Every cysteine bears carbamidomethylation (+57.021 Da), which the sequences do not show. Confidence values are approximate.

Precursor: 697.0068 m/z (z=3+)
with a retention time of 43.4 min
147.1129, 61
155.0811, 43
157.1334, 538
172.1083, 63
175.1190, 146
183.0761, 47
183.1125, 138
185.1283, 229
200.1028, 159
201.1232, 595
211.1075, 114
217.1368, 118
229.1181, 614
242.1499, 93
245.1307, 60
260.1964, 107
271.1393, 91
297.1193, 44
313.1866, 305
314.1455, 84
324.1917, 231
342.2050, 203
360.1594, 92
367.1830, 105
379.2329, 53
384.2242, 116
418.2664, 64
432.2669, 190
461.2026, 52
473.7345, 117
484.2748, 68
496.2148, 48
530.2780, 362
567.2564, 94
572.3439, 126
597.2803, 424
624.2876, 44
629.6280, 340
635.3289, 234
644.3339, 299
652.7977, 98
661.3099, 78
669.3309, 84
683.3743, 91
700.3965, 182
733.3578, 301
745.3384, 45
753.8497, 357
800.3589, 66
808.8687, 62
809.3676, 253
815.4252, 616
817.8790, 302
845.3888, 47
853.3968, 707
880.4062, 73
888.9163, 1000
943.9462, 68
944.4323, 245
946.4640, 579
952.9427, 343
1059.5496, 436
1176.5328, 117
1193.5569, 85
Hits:
* ALQAAQNAQPFTDGEDTRR | secure
Modifications: none
Monoisotopic mass: 2087.9984 Da
Precursor error: +0.1 ppm
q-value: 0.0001
Protein match: Ankyrin repeat protein 1 (GL50803_0041212, A0A644EYT1)
Species: Giardia intestinalis
Precursor neutral mass: 2087.999 Da
Residues the ladder does not order: A1-L2, N7-A8, P10-D13, G14-D16, T17-R18
Marked peaks:
157.1334	a2
172.1083	int QA-CO
175.1190	y1
185.1283	b2
200.1028	int QA
242.1499	int LQ
245.1307	int PF
271.1393	int QAA
313.1866	b3
314.1455	int AQN
367.1830	y6(2+)
384.2242	b4
432.2669	y3
461.2026	int PFTD
597.2803	y10(2+)
652.7977	y11-NH3(2+)
661.3099	y11(2+)
733.3578	y6
745.3384	y13-NH3(2+)
753.8497	y13(2+)
808.8687	y14-H2O(2+)
809.3676	y14-NH3(2+)
817.8790	y14(2+)
853.3968	y15(2+)
880.4062	y16-NH3(2+)
888.9163	y16(2+)
943.9462	y17-H2O(2+)
944.4323	y17-NH3(2+)
952.9427	y17(2+)
1176.5328	y10-NH3
1193.5569	y10

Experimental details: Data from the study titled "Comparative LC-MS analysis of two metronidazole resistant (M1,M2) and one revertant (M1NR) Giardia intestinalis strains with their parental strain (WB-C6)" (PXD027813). The sample was sourced from Giardia lamblia ATCC 50803. Recorded for this sample: material: trophozoite cells; medium: TYI-S-33; strain: WB-C6; genotype: parental, metronidazole sensitive. enzyme=trypsin. Fragmentation was carried out by HCD, with Q Exactive Plus as the instrument.